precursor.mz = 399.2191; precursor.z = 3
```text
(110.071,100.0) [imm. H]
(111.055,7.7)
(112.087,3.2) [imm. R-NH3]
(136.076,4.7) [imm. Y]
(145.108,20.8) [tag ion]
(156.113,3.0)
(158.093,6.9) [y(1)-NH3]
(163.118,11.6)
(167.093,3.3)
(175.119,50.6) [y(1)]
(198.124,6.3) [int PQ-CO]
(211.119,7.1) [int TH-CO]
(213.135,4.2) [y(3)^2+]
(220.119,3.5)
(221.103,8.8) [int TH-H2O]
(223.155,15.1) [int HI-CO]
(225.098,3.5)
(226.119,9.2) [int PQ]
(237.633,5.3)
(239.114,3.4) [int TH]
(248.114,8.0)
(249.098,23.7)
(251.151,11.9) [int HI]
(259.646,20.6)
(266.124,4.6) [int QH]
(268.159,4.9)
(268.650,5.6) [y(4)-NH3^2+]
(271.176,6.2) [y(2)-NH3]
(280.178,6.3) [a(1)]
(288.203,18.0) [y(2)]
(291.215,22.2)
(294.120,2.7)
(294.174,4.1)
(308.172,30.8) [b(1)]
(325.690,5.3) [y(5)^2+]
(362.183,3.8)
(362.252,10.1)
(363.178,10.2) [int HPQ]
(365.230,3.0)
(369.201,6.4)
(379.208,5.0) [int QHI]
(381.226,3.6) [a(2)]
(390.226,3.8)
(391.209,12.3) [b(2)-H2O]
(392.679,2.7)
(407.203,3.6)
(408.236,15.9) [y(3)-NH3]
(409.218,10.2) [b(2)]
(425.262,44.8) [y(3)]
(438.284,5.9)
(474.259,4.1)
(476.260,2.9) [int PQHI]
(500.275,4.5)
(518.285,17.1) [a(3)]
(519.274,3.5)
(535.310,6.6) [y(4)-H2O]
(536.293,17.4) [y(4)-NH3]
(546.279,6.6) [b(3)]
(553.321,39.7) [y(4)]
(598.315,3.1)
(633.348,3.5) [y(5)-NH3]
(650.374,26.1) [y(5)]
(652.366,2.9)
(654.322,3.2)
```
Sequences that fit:
1. (+144.10)-YTHPQHIR - 99%
Chemical formula: C51[13C]3H82N17[15N]O13
Calculated mass: 1194.6380 Da
Precursor mass error: -2.1 ppm
Intensity explained: 75%
Source protein: Malonyl-CoA-acyl carrier protein transacylase, mitochondrial (Mcat, Q8R3F5)
Measured neutral mass: 1194.635 Da

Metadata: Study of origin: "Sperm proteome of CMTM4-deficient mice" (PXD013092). The sample was prepared from Mus musculus. Experimental condition: material: sperm; itraq mix: Cmtm4 knockout and wild type. Cleavage enzyme: trypsin. Mass spectrometer: Q Exactive.